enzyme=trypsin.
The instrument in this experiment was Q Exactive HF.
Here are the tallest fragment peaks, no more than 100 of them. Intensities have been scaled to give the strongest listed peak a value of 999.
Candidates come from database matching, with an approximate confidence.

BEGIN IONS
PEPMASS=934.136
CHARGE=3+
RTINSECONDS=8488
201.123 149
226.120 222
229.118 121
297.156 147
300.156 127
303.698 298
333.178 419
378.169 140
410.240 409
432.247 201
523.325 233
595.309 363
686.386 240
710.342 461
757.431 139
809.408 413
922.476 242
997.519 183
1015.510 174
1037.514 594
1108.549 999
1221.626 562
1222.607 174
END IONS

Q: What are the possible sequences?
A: APQILYAGNSISSNYLADLVDYVADK - 0.99

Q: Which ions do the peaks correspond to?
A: [(201.12, "internal SI"), (226.12, "internal PQ"), (229.12, "internal DL"), (297.16, "b3"), (300.16, "internal LAD"), (333.18, "y3"), (378.17, "internal VDY"), (410.24, "b4"), (432.25, "y4"), (523.33, "b5"), (595.31, "y5"), (686.39, "b6"), (710.34, "y6"), (757.43, "b7"), (809.41, "y7"), (922.48, "y8"), (997.52, "b10-H2O"), (1015.51, "b10"), (1037.51, "y9"), (1108.55, "y10"), (1221.63, "y11")]

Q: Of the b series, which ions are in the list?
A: b3, b4, b5, b6, b7 and b10.

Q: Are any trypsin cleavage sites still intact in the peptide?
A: Missed cleavages: none.

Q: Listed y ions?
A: y3, y4, y5, y6, y7, y8, y9, y10 and y11.

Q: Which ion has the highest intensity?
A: m/z 1108.549 is assigned as y10, that is, the last 10 residues (ADLVDYVADK), charge 1+.